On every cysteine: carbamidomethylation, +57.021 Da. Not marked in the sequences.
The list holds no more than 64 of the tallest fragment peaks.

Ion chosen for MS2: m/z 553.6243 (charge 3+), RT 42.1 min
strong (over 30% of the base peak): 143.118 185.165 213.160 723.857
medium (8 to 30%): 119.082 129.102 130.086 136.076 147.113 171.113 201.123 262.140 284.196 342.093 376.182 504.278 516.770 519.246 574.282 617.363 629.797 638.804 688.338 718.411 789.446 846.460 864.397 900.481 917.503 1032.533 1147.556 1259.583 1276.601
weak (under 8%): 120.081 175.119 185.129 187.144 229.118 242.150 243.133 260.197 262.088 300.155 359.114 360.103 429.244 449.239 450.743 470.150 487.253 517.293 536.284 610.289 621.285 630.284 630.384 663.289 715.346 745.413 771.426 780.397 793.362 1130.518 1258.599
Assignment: VIAVEDDQATLKNDK
How sure: secure, 99%
Competing matches: none in contention
Modifications: none | Calculated monoisotopic mass: 1657.8523 Da | Precursor mass error: -0.7 ppm | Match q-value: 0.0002 | Taxon: Segatella baroniae
Explained peaks: 129.102 y1-18, 130.086 y1-17, 143.118 internal AV-28, 147.113 y1, 171.113 internal AV, 185.129 internal IA, 185.165 a2, 201.123 internal VE-28, 213.160 b2, 229.118 internal VE, 262.140 y2, 284.196 b3, 300.155 internal AVE, 342.093 internal EDD-18, 360.103 internal EDD, 376.182 y3, 450.743 y8-17(2+), 487.253 y4-17, 504.278 y4, 516.770 y9(2+), 574.282 y10(2+), 617.363 y5, 629.797 y11-18(2+), 638.804 y11(2+), 688.338 y12(2+), 715.346 y13-17(2+), 718.411 y6, 723.857 y13(2+), 780.397 y14(2+), 789.446 y7, 900.481 y8-17, 917.503 y8, 1032.533 y9, 1147.556 y10, 1258.599 y11-18, 1259.583 y11-17, 1276.601 y11

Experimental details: Origin (species): Segatella baroniae B14. The sample: strain: B14; material: cells; medium: M2-B. Proteins were proteolysed with trypsin. The spectra come from Q Exactive HF, and fragmentation was by HCD.